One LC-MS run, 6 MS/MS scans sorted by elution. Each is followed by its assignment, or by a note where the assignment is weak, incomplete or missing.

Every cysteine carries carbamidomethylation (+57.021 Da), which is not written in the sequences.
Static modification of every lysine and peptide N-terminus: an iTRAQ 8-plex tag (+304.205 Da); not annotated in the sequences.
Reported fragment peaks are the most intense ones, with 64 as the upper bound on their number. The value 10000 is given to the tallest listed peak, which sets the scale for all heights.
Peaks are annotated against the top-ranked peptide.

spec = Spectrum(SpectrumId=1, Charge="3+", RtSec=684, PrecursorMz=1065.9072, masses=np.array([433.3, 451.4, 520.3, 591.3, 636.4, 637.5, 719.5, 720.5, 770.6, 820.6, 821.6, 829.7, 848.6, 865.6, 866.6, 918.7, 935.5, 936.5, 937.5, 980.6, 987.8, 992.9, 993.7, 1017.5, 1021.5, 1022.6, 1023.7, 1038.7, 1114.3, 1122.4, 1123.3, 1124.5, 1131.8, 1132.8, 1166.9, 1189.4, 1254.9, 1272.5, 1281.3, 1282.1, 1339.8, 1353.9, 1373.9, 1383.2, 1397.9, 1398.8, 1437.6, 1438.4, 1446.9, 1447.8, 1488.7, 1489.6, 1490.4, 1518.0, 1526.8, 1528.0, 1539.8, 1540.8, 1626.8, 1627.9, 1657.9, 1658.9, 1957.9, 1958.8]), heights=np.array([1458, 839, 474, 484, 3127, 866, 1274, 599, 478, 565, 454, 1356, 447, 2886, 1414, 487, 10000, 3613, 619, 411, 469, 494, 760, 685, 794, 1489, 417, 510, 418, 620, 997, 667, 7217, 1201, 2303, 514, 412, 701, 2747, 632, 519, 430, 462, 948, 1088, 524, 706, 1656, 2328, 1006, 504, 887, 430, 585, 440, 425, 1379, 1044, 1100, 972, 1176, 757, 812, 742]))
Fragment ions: y1 +K at 451.4 | y3 +GQ at 636.4 | y5 +ND at 865.6 | y6 +D at 980.6 | y10 at 1657.9 | y10++ at 829.7 | y13++ +GKD at 1131.8 | b2 +QS at 520.3 | b3 +A at 591.3 | b5 +GA at 719.5 | y3 isotope at 637.5 | b5 isotope at 720.5 | y5 isotope at 866.6 | y10 isotope at 1658.9
Best match: QSAGATNGKDKTSGDNDGQK
Confidence in the match: 0.98
Precursor error: -6.4 ppm | Cleavages seen: 9 of 19 | Protein: Calmodulin regulator protein PCP4 (Pcp4, P63055) | Residues: 5-24 | Residues whose order the peaks leave open: Q1-S2, G4-A5, T6-N7, G8-D10, K11-G14, N16-D17, G18-Q19

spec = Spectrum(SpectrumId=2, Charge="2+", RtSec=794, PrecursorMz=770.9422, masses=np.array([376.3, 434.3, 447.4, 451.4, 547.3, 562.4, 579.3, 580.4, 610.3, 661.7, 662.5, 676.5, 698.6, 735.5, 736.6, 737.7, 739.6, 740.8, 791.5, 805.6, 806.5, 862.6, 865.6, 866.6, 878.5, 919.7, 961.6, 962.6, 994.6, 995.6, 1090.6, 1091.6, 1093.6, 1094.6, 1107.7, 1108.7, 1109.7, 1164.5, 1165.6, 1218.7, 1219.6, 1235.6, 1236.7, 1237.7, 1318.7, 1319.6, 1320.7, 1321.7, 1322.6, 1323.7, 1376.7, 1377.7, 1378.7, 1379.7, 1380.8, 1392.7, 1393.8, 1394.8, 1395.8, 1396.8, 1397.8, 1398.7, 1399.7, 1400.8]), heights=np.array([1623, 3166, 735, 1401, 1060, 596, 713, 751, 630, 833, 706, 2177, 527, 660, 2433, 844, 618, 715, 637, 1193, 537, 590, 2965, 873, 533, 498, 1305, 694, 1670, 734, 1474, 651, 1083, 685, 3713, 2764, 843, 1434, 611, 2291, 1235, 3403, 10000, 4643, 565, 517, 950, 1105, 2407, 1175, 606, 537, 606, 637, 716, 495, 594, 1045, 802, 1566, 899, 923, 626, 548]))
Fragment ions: no assignments
Best match: unknown

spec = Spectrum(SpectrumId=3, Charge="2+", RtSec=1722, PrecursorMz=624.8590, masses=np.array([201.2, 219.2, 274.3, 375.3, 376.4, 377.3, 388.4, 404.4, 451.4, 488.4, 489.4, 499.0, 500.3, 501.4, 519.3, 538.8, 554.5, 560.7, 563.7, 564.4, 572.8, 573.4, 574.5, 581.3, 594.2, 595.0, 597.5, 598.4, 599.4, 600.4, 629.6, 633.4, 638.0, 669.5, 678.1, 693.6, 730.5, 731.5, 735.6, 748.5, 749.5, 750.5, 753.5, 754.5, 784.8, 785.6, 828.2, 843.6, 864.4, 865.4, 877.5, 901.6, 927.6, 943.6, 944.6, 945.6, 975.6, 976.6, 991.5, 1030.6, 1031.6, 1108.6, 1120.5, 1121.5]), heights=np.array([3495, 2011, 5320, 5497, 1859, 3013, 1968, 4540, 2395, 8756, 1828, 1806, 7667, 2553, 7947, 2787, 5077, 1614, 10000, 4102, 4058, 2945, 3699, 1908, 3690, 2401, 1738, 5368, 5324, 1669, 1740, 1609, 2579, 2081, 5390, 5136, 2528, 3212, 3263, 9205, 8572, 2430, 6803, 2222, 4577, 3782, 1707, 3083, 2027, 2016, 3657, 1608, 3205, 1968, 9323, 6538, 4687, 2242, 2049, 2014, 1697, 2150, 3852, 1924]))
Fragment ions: y2 +VR at 274.3 | y4 +PE at 500.3 | y6 +TE at 730.5 | y7 +L at 843.6 | b2 +TL at 519.3 | b6 at 975.6 | b4-H2O at 731.5 | b6 isotope at 976.6
Best match: TLTEPEVR
Confidence in the match: 0.80

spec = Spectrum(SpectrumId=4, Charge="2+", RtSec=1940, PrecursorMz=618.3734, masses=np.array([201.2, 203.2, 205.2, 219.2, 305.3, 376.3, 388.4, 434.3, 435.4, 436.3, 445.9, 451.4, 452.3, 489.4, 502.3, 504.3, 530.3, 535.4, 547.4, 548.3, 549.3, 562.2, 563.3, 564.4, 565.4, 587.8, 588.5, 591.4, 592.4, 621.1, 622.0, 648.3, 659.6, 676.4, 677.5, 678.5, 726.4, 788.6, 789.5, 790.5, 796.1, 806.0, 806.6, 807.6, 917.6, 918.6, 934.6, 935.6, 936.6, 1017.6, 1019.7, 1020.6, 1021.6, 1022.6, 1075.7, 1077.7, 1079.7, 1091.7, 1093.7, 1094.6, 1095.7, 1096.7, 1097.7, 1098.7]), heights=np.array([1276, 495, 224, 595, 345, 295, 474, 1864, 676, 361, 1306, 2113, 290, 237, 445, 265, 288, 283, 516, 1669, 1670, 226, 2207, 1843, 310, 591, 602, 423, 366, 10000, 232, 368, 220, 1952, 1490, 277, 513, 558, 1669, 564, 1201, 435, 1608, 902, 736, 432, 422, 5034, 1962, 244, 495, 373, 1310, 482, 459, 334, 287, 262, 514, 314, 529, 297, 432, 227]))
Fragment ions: no assignments
Best match: not identified

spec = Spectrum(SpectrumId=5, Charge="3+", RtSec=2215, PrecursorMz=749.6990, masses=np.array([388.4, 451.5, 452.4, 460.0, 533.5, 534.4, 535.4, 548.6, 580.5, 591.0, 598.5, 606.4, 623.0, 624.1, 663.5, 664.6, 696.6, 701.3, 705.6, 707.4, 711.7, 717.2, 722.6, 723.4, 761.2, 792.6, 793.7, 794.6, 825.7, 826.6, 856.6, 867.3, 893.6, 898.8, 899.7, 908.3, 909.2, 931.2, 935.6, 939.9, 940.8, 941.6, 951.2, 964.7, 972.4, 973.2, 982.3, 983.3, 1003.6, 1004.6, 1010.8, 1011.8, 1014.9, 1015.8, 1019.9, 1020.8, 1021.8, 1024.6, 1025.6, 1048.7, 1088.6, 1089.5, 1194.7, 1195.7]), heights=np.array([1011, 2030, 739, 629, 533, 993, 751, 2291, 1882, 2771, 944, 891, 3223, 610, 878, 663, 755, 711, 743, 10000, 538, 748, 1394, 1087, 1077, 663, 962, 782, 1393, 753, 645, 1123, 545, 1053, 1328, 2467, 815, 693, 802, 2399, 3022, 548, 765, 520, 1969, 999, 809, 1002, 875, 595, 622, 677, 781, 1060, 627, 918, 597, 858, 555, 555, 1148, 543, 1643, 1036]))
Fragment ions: y1 +K at 451.5 | y2 +M(ox) at 598.5 | y4 +EE at 856.6 | y5 +F at 1003.6 | b6 at 982.3 | b8++ +FD at 623.0 | b9++ +F at 696.6 | b11++ +EE at 825.7 | b12++ +M(ox) at 898.8 | y1 isotope at 452.4 | y5 isotope at 1004.6
Best match: RM(ox)TGSEFDFEEM(ox)K
Confidence in the match: 0.45

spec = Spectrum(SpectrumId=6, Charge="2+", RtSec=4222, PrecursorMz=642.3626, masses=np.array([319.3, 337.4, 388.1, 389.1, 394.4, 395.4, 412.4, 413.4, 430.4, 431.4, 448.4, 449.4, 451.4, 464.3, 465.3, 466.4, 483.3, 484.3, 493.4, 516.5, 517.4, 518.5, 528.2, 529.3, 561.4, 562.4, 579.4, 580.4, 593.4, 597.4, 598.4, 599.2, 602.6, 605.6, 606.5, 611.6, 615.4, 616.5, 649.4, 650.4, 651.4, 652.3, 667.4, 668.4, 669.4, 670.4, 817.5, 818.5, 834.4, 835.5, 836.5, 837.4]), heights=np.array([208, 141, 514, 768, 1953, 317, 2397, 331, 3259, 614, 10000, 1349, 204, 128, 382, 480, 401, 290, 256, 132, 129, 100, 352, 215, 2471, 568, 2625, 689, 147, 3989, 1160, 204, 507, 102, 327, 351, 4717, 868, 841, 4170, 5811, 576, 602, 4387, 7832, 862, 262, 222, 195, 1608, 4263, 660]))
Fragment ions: no assignments
Best match: no peptide assigned

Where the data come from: Organism: Rattus rattus. Sample details: material: INS-1E insulinoma cells; strain: INS-1E. Digestion enzyme: trypsin. Which instrument and fragmentation? LTQ Orbitrap Velos and CID. MS2 resolution: low (0.5 m/z tolerance).